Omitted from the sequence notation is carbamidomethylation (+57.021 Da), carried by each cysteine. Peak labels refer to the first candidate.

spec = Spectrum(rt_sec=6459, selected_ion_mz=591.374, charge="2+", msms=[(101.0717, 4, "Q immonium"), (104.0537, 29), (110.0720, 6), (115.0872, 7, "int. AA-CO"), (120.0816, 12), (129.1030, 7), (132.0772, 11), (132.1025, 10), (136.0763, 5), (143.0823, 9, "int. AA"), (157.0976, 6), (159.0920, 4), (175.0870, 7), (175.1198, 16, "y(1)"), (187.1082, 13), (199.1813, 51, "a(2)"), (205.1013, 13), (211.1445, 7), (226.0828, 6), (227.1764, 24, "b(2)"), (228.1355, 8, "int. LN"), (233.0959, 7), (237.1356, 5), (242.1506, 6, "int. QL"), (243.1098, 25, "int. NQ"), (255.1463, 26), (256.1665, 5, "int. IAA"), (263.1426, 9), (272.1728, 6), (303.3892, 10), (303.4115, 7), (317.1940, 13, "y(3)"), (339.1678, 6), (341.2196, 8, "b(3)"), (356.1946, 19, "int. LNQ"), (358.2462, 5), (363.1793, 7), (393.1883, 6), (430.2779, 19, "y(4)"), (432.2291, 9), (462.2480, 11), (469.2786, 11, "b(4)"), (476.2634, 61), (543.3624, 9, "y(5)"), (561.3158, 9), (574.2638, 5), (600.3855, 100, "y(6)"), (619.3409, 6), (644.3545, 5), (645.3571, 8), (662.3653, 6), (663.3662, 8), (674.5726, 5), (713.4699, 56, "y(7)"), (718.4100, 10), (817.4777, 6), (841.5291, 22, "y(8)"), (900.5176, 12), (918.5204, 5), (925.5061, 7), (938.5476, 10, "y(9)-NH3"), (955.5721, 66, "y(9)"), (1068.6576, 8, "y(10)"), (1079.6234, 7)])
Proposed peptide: ILNQLGLIAAR 0.99
Modifications: none | Elemental formula: C53H96N16O14 | Bond coverage: 9 of 10 | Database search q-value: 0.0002 | From protein: Probable isocitrate dehydrogenase [NAD] subunit alpha, mitochondrial (Idh3a, Q9VWH4) | Measured neutral mass: 1180.733 Da

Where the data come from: The sample comes from Drosophila melanogaster. Larvae grown on holidic food with light or isotope-labelled serine; total larval proteins reduced, alkylated, trypsin-digested, desalted on C18; LC-MS/MS on Q Exactive HF. Enzyme used for proteolysis: trypsin. These are HCD spectra.